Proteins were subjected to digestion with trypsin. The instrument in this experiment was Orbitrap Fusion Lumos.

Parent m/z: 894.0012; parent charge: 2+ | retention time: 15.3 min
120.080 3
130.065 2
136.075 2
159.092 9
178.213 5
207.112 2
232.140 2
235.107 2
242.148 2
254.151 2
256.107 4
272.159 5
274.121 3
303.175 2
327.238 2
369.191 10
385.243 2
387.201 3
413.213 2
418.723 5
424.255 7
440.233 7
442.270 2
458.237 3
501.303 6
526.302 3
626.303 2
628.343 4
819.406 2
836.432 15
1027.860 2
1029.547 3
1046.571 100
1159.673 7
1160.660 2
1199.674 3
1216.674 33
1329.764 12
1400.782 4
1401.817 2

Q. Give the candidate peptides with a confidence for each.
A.
1. WSLALGLPLPLGEHAGR	99%

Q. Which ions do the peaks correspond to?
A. 232.14 is y2 +GR | 303.18 is y3 +A | 440.23 is y4 +H | 626.30 is y6 +GE | 836.43 is y8 +PL | 418.72 is y8^2 | 1046.57 is y10 +PL | 1159.67 is y11 +L | 1216.67 is y12 +G | 1329.76 is y13 +L | 1400.78 is y14 +A | 274.12 is b2 +WS | 387.20 is b3 +L | 458.24 is b4 +A | 628.34 is b6 +LG | 819.41 is y8-NH3 | 1029.55 is y10-NH3 | 256.11 is b2-H2O | 369.19 is b3-H2O | 242.15 is int(ALG) | 254.15 is int(SLA-H2O) | 272.16 is int(SLA) | 385.24 is int(SLAL) | 159.09 is imm. W